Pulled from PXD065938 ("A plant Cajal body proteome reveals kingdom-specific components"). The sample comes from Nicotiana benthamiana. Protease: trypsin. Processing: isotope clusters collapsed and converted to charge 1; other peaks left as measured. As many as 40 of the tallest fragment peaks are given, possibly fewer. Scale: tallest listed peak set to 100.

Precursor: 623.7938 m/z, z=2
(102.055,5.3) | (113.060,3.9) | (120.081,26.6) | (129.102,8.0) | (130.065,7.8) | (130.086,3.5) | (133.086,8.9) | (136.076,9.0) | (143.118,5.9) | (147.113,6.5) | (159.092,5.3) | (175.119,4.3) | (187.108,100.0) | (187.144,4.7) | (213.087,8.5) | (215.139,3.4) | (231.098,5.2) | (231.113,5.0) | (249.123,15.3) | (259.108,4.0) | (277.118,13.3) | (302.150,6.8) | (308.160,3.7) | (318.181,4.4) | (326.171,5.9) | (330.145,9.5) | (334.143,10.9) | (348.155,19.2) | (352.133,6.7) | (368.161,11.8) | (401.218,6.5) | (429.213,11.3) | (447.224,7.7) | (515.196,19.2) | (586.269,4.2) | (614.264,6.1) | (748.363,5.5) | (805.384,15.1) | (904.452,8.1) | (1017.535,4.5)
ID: EFAVVYGFM[Oxidation]PA (0.99)
Chemical formula: C60H83N11O16S | Monoisotopic mass: 1245.5740 Da | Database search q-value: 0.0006 | Measured neutral mass: 1245.573 Da | Peptide ends: one end was not made by the enzyme | Order not shown by the fragments: E1-F2, V5-F8, P10-A11
Fragment ions: 102.055 a(1), 120.081 immonium F, 136.076 immonium Y, 187.108 y(2), 249.123 a(2), 259.108 b(2)-18, 277.118 b(2), 318.181 FAV internal, 330.145 b(3)-18, 334.143 y(3), 348.155 b(3), 352.133 GFM[Oxidation] internal, 368.161 YGF internal, 429.213 b(4)-18, 447.224 b(4), 515.196 YGFM[Oxidation] internal, 748.363 b(7)-18